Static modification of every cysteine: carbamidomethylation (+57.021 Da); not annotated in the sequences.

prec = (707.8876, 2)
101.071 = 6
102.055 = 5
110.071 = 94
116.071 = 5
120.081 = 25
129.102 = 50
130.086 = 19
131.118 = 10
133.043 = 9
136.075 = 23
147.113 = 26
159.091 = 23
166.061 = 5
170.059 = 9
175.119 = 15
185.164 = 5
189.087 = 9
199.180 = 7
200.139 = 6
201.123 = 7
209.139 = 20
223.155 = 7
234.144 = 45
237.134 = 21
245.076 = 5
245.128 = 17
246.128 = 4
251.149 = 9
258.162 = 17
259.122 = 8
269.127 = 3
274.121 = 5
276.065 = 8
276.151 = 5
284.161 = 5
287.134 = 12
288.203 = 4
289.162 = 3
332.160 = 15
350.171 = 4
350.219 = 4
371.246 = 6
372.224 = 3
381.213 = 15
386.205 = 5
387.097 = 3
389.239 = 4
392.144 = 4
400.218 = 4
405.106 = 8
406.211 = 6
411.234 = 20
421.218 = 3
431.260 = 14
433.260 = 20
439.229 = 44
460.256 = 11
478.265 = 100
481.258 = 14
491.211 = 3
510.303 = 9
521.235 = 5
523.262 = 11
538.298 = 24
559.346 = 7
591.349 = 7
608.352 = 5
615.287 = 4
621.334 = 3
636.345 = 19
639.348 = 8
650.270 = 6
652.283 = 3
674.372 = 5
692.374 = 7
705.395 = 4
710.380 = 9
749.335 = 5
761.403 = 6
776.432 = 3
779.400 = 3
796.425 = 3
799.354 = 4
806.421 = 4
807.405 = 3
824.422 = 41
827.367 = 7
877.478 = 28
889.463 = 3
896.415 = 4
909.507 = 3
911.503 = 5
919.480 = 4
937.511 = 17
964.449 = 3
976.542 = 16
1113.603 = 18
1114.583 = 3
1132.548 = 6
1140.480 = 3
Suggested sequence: STIHVTANIPFSK (very high, 99%)
Intensity explained: 67%
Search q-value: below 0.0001
Observed mass: 1413.761 Da
Order taken from the database: S1-T2
Interpreted peaks: 147.113: y1 +K, 234.144: y2 +S, 381.213: y3 +F, 478.265: y4 +P, 591.349: y5 +I, 705.395: y6 +N, 776.432: y7 +A, 877.478: y8 +T, 976.542: y9 +V, 1113.603: y10 +H, 189.087: b2 +ST, 439.229: b4 +IH, 538.298: b5 +V, 639.348: b6 +T, 710.380: b7 +A, 824.422: b8 +N, 937.511: b9 +I, 129.102: y1-H2O, 130.086: y1-NH3, 460.256: y4-H2O, 284.161: b3-H2O, 421.218: b4-H2O, 621.334: b6-H2O, 692.374: b7-H2O, 806.421: b8-H2O, 807.405: b8-NH3, 411.234: a4, 510.303: a5, 796.425: a8, 201.123: internal VT, 209.139: internal HV-CO, 223.155: internal IH-CO, 237.134: internal HV, 245.128: internal PF, 251.149: internal IH, 269.127: internal TAN-H2O, 287.134: internal TAN, 332.160: internal PFS, 350.219: internal IHV, 386.205: internal VTAN, 400.218: internal TANI, 110.071: Imm-H, 120.081: Imm-F

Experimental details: The analysed material came from Schistosoma mansoni. Experimental condition: material: male posterior third (back end); time: adult, 45 days after mouse infection; sex: male. Proteins were cut into peptides with trypsin.